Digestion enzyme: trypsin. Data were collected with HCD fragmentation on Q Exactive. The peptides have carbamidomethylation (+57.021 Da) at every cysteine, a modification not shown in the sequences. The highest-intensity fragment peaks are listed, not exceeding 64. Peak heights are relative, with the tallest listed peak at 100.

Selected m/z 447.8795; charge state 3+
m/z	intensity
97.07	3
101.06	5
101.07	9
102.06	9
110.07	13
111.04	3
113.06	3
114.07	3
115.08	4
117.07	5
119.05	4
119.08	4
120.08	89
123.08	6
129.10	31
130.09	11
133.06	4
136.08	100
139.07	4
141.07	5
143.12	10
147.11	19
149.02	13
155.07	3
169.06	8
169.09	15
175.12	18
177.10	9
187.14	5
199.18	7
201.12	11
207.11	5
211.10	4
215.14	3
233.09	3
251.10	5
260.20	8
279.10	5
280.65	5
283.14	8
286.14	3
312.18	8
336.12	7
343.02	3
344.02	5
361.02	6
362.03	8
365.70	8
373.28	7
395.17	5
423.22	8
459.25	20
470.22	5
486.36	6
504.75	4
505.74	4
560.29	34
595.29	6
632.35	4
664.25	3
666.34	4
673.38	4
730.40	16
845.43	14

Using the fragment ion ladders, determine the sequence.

A precursor at m/z 447.8795 with charge 3+ means a neutral mass of 1340.617 Da.

The y ions, taken from the C-terminus, build up from water plus a proton (19.018):
y1 175.12: +156.10 = R
y2 312.18: +137.06 = H
y3 459.25: +147.07 = F
y4 560.29: +101.04 = T
y5 673.38: +113.09 = L/I
y6 730.40: +57.02 = G
y7 845.43: +115.03 = D
Intact peptide (MH+) less the final y ion: 496.19 = residues not identified by this step

Together the steps give [496.19]DGLTFHR, with each open stretch written as its mass. Read L as L or I.

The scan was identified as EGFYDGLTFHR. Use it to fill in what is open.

EGFY accounts for the 496.19 gap (calc. 496.196).
Total: 1340.615 Da calculated, 1340.617 Da from the precursor.

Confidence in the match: 99%
Fragment assignments: 175.12 (y1); 312.18 (y2); 459.25 (y3); 560.29 (y4); 280.65 (y4++); 673.38 (y5); 730.40 (y6); 365.70 (y6++); 845.43 (y7); 423.22 (y7++); 504.75 (y8++); 169.06 (b2-H2O); 102.06 (a1); 187.14 (int(LT-CO)); 215.14 (int(LT)); 251.10 (int(YD-CO)); 279.10 (int(YD)); 286.14 (int(DGL)); 336.12 (int(YDG)); 110.07 (immonium H); 120.08 (immonium F); 136.08 (immonium Y)